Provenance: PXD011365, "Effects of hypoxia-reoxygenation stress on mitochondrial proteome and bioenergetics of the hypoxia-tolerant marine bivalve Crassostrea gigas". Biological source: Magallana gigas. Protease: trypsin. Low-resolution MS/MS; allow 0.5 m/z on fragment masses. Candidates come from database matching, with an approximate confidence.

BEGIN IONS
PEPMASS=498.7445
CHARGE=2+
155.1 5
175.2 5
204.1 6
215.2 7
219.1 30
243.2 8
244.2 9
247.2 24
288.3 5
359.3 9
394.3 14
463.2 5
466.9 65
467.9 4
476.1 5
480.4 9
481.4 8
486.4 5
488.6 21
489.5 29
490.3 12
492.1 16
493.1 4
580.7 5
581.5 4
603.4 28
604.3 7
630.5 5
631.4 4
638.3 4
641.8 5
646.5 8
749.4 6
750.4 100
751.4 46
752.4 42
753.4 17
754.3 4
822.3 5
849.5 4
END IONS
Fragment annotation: y6 750.4 | y6 iso1 751.4 | a2 219.1 | y5 603.4 | b2 247.2 | b3 394.3 | y3 359.3 | y5 iso1 604.3 | y2 288.3 | b7 822.3 | y1 175.2 | y7 849.5 | b5 638.3
Best hit: M[+15.9949]VFDEAIR, 99%
PTMs: oxidation on M1 | Chemical formula: C43H69N11O14S | Precursor error: -0.2 ppm | Bond coverage: 6 of 7 | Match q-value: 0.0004 | Observed mass: 995.474 Da | Order taken from the database: D4-E5